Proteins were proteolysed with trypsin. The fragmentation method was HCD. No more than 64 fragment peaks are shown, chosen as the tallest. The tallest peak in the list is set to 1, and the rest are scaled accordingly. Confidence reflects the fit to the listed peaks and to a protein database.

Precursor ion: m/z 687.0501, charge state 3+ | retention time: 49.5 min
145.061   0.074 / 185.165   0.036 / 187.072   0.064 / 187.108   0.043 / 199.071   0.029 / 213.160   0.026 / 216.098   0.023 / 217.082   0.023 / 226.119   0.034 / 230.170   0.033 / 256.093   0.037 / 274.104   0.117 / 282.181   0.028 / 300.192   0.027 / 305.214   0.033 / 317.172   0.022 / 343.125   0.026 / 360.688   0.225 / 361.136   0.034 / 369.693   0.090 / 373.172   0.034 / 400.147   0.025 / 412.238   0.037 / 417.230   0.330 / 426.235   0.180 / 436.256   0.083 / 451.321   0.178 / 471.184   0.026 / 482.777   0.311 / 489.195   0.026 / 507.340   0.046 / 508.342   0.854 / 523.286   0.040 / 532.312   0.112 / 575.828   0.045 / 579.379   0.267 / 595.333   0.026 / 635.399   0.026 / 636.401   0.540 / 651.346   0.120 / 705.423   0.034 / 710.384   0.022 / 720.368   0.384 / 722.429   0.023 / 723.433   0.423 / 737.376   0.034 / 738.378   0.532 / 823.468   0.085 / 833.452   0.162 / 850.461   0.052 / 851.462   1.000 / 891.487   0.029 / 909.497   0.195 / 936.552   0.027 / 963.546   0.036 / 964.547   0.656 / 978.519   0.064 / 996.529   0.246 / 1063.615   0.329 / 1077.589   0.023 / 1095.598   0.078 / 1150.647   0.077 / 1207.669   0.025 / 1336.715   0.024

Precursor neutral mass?
Evaluating 3 × (m/z − 1.00728) gives 2058.128 Da.

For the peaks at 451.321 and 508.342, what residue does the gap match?
Gap: 57.021 | Match: glycine (G) | Residue mass: 57.021

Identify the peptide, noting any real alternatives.
- [TMTpro]-MSQSIIVSGESGAGK[TMTpro], 99%

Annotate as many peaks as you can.
y1+ 451.32, y2+ 508.34, y3+ 579.38, y4+ 636.40, y5+ 723.43, y7+ 909.50, y8+ 996.53, y9+ 1095.60, b1+ 436.26, b2+ 523.29, b3+ 651.35, b4+ 738.38, b5+ 851.46, b6+ 964.55, b7+ 1063.62, b8+ 1150.65, b9+ 1207.67, b10+ 1336.72, y5-H2O+ 705.42, y7-H2O+ 891.49, y8-H2O+ 978.52, y9-H2O+ 1077.59, b4-H2O+ 720.37, b5-H2O+ 833.45, a4+ 710.38, a5+ 823.47, a6+ 936.55, SG internal 145.06, IV-CO internal 185.17, GE internal 187.07, VS internal 187.11, ES-H2O internal 199.07, IV internal 213.16, SQ internal 216.10, ES internal 217.08, SGE-H2O internal 256.09, SGE internal 274.10, IVS-H2O internal 282.18, IVS internal 300.19, SGES internal 361.14, VSGE internal 373.17, whole tag 305.21

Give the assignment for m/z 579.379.
Ion y3+ is the peak at m/z 579.379: the last 3 residues (AGK), charge 1+.

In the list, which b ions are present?
b1, b2, b3, b4, b5, b6, b7, b8, b9 and b10.